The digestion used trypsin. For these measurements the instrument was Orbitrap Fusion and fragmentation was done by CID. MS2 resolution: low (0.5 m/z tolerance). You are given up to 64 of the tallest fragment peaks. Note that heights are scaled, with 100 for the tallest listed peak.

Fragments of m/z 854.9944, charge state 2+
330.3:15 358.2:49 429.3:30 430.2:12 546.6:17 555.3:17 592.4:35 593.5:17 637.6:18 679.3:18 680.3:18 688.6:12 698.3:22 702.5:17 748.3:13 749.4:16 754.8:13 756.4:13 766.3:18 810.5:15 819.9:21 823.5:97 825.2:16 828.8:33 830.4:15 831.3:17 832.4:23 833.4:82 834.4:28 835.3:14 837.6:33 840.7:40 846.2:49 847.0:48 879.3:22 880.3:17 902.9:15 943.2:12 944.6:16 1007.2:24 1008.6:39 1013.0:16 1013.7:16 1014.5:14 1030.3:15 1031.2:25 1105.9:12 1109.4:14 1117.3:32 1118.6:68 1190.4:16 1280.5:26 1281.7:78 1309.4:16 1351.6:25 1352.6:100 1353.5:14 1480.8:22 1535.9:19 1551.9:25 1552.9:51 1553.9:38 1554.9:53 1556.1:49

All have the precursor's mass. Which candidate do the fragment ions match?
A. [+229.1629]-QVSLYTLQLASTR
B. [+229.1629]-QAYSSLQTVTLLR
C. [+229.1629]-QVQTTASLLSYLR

Candidate B: [+229.1629]-QAYSSLQTVTLLR. Ion types: b and y; matched: 2 for A, 14 for B and 2 for C.

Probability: 99%
Matched peaks: 358.2 [b1], 429.3 [b2], 430.2 [b2+i], 592.4 [b3], 593.5 [b3+i], 679.3 [b4], 702.5 [y6], 748.3 [b5-18], 749.4 [b5-17], 766.3 [b5], 830.4 [y7], 846.2 [prec-18(2+)], 879.3 [b6], 943.2 [y8], 1007.2 [b7], 1030.3 [y9], 1117.3 [y10], 1190.4 [b9-17], 1280.5 [y11], 1351.6 [y12]